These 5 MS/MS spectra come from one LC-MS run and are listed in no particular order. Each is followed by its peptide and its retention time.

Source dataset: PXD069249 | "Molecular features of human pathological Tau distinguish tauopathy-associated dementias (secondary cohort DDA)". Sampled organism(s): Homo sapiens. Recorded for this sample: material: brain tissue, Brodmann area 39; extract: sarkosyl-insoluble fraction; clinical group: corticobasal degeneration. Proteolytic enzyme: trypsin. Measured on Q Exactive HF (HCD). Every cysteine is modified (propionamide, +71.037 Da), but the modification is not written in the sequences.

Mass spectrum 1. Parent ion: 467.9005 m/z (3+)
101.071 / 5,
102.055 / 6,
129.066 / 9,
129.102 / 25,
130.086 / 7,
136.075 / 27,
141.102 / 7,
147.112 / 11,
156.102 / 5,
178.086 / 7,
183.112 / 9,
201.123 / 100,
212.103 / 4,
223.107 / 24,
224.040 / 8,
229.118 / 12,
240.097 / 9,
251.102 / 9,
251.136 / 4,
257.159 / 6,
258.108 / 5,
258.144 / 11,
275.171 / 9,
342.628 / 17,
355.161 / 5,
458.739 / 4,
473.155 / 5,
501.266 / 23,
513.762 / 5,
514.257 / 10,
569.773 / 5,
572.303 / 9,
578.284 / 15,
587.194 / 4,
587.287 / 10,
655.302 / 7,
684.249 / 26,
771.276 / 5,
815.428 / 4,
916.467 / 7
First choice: DLEQTDKAPEQK (confidence 99%)
Interpreted peaks:
101.071 / 5 "imm Q",
102.055 / 6 "imm E",
129.066 / 9 "unknown",
129.102 / 25 "y1-H2O",
130.086 / 7 "y1-NH3",
136.075 / 27 "unknown",
141.102 / 7 "unknown",
147.112 / 11 "y1",
156.102 / 5 "unknown",
178.086 / 7 "unknown",
183.112 / 9 "unknown",
201.123 / 100 "a2",
212.103 / 4 "unknown",
223.107 / 24 "unknown",
224.040 / 8 "unknown",
229.118 / 12 "b2",
240.097 / 9 "internal-EQ-H2O",
251.102 / 9 "unknown",
251.136 / 4 "y4^2+",
257.159 / 6 "y2-H2O",
258.108 / 5 "internal-EQ",
258.144 / 11 "y2-NH3",
275.171 / 9 "y2",
342.628 / 17 "unknown",
355.161 / 5 "internal-PEQ",
458.739 / 4 "y8^2+",
473.155 / 5 "unknown",
501.266 / 23 "y4",
513.762 / 5 "y9-H2O^2+",
514.257 / 10 "y9-NH3^2+",
569.773 / 5 "unknown",
572.303 / 9 "y5",
578.284 / 15 "y10-H2O^2+",
587.194 / 4 "unknown",
587.287 / 10 "y10^2+",
655.302 / 7 "unknown",
684.249 / 26 "unknown",
771.276 / 5 "unknown",
815.428 / 4 "y7",
916.467 / 7 "y8"
tR = 14.0 min

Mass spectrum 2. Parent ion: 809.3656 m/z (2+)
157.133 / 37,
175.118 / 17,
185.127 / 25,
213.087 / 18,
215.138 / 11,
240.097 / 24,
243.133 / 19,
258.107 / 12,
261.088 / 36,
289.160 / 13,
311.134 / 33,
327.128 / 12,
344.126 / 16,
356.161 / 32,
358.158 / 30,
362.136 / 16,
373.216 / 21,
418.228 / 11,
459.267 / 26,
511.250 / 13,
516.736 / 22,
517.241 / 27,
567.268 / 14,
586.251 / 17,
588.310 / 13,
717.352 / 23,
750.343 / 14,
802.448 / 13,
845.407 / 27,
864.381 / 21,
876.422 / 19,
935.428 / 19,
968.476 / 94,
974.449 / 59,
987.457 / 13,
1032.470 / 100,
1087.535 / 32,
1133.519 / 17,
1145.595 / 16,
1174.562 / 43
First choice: (pyro)-QLMETPANEM(ox)TPTR (confidence 99%)
Interpreted peaks:
157.133 / 37 "unknown",
175.118 / 17 "y1",
185.127 / 25 "unknown",
213.087 / 18 "unknown",
215.138 / 11 "unknown",
240.097 / 24 "unknown",
243.133 / 19 "unknown",
258.107 / 12 "unknown",
261.088 / 36 "unknown",
289.160 / 13 "unknown",
311.134 / 33 "unknown",
327.128 / 12 "unknown",
344.126 / 16 "internal-MET-H2O",
356.161 / 32 "b3",
358.158 / 30 "unknown",
362.136 / 16 "internal-MET",
373.216 / 21 "y3",
418.228 / 11 "unknown",
459.267 / 26 "unknown",
511.250 / 13 "unknown",
516.736 / 22 "y9^2+",
517.241 / 27 "y9^2+ isotope",
567.268 / 14 "y10^2+",
586.251 / 17 "b5",
588.310 / 13 "unknown",
717.352 / 23 "unknown",
750.343 / 14 "y6",
802.448 / 13 "unknown",
845.407 / 27 "unknown",
864.381 / 21 "y7",
876.422 / 19 "unknown",
935.428 / 19 "y8",
968.476 / 94 "y9-CH4SO",
974.449 / 59 "unknown",
987.457 / 13 "unknown",
1032.470 / 100 "y9",
1087.535 / 32 "unknown",
1133.519 / 17 "y10",
1145.595 / 16 "unknown",
1174.562 / 43 "unknown"
Apparently also in the isolation window: AIEQSIEQEEGLNR, 2+, precursor 808.40. Ions: b2 (185.127), y2 (289.160), y4 (459.267), y5 (588.310), y6 (717.352), y7 (845.407), y8 (974.449), y9 (1087.535), y10 (1174.562)
tR = 58.4 min

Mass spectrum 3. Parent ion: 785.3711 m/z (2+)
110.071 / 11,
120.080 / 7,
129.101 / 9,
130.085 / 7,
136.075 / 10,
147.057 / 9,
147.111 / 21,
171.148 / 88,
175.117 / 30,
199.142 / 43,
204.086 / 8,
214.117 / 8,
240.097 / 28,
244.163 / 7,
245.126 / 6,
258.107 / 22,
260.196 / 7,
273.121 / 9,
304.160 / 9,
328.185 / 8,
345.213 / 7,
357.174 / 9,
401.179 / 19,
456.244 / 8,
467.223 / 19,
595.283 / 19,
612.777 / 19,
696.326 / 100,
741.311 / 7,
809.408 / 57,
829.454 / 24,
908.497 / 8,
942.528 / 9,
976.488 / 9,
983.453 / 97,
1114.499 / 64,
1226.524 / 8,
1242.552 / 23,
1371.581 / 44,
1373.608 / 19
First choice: VVEQMCITQYER (confidence 99%)
Interpreted peaks:
110.071 / 11 "unknown",
120.080 / 7 "unknown",
129.101 / 9 "unknown",
130.085 / 7 "unknown",
136.075 / 10 "imm Y",
147.057 / 9 "unknown",
147.111 / 21 "unknown",
171.148 / 88 "a2",
175.117 / 30 "y1",
199.142 / 43 "b2",
204.086 / 8 "unknown",
214.117 / 8 "unknown",
240.097 / 28 "internal-EQ-H2O",
244.163 / 7 "unknown",
245.126 / 6 "unknown",
258.107 / 22 "internal-EQ",
260.196 / 7 "unknown",
273.121 / 9 "unknown",
304.160 / 9 "y2",
328.185 / 8 "b3",
345.213 / 7 "unknown",
357.174 / 9 "internal-VEQ",
401.179 / 19 "unknown",
456.244 / 8 "b4",
467.223 / 19 "y3",
595.283 / 19 "y4",
612.777 / 19 "y9-H2O^2+",
696.326 / 100 "y5",
741.311 / 7 "unknown",
809.408 / 57 "y6",
829.454 / 24 "unknown",
908.497 / 8 "unknown",
942.528 / 9 "unknown",
976.488 / 9 "unknown",
983.453 / 97 "y7",
1114.499 / 64 "y8",
1226.524 / 8 "unknown",
1242.552 / 23 "y9",
1371.581 / 44 "y10",
1373.608 / 19 "unknown"
tR = 63.3 min

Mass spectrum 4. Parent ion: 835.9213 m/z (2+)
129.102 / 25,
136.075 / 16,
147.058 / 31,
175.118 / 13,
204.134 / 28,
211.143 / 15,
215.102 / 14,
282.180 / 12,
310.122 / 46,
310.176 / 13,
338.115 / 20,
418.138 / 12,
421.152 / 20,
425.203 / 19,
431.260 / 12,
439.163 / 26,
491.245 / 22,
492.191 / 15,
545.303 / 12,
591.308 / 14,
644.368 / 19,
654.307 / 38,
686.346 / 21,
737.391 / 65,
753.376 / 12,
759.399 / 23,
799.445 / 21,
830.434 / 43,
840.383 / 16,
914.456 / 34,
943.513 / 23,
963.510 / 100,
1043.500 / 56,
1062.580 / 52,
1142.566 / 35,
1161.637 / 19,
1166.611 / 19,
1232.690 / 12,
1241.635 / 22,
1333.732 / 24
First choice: CYTAVVPLVYGGETK (confidence 99%)
Interpreted peaks:
129.102 / 25 "y1-H2O",
136.075 / 16 "imm Y",
147.058 / 31 "a1",
175.118 / 13 "unknown",
204.134 / 28 "unknown",
211.143 / 15 "internal-PL",
215.102 / 14 "unknown",
282.180 / 12 "unknown",
310.122 / 46 "a2",
310.176 / 13 "unknown",
338.115 / 20 "b2",
418.138 / 12 "unknown",
421.152 / 20 "b3-H2O",
425.203 / 19 "unknown",
431.260 / 12 "unknown",
439.163 / 26 "b3",
491.245 / 22 "y5",
492.191 / 15 "b4-H2O",
545.303 / 12 "unknown",
591.308 / 14 "unknown",
644.368 / 19 "unknown",
654.307 / 38 "y6",
686.346 / 21 "unknown",
737.391 / 65 "unknown",
753.376 / 12 "y7",
759.399 / 23 "unknown",
799.445 / 21 "unknown",
830.434 / 43 "unknown",
840.383 / 16 "unknown",
914.456 / 34 "unknown",
943.513 / 23 "unknown",
963.510 / 100 "y9",
1043.500 / 56 "unknown",
1062.580 / 52 "y10",
1142.566 / 35 "unknown",
1161.637 / 19 "y11",
1166.611 / 19 "unknown",
1232.690 / 12 "y12",
1241.635 / 22 "unknown",
1333.732 / 24 "y13"
tR = 86.1 min

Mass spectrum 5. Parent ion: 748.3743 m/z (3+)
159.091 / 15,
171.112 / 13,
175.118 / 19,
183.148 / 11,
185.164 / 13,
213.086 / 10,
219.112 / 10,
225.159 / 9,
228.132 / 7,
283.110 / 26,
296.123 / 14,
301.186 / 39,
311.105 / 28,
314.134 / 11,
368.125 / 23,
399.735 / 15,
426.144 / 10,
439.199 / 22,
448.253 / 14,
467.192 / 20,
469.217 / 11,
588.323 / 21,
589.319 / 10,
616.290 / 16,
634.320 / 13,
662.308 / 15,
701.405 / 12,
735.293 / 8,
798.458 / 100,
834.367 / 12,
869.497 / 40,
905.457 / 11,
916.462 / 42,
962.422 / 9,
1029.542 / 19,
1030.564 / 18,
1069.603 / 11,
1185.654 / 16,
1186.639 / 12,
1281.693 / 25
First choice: AVDDGYNVQPDTVAPIWNLR (confidence 99%)
Interpreted peaks:
159.091 / 15 "imm W",
171.112 / 13 "b2",
175.118 / 19 "y1",
183.148 / 11 "unknown",
185.164 / 13 "unknown",
213.086 / 10 "unknown",
219.112 / 10 "unknown",
225.159 / 9 "unknown",
228.132 / 7 "unknown",
283.110 / 26 "unknown",
296.123 / 14 "internal-PDT-H2O",
301.186 / 39 "unknown",
311.105 / 28 "unknown",
314.134 / 11 "internal-PDT",
368.125 / 23 "unknown",
399.735 / 15 "y6^2+",
426.144 / 10 "unknown",
439.199 / 22 "unknown",
448.253 / 14 "unknown",
467.192 / 20 "unknown",
469.217 / 11 "unknown",
588.323 / 21 "y4",
589.319 / 10 "unknown",
616.290 / 16 "unknown",
634.320 / 13 "unknown",
662.308 / 15 "unknown",
701.405 / 12 "y5",
735.293 / 8 "b7",
798.458 / 100 "y6",
834.367 / 12 "b8",
869.497 / 40 "y7",
905.457 / 11 "unknown",
916.462 / 42 "unknown",
962.422 / 9 "b9",
1029.542 / 19 "unknown",
1030.564 / 18 "unknown",
1069.603 / 11 "y9",
1185.654 / 16 "unknown",
1186.639 / 12 "unknown",
1281.693 / 25 "y11"
Apparently also in the isolation window: M(ox)YGVLPWNAFPGK, 2+, precursor 748.38. Ions: y3 (301.186), b2 (311.105), b3 (368.125), y4 (448.253), b4 (467.192), y8 (916.462), y9 (1029.542)
tR = 112.4 min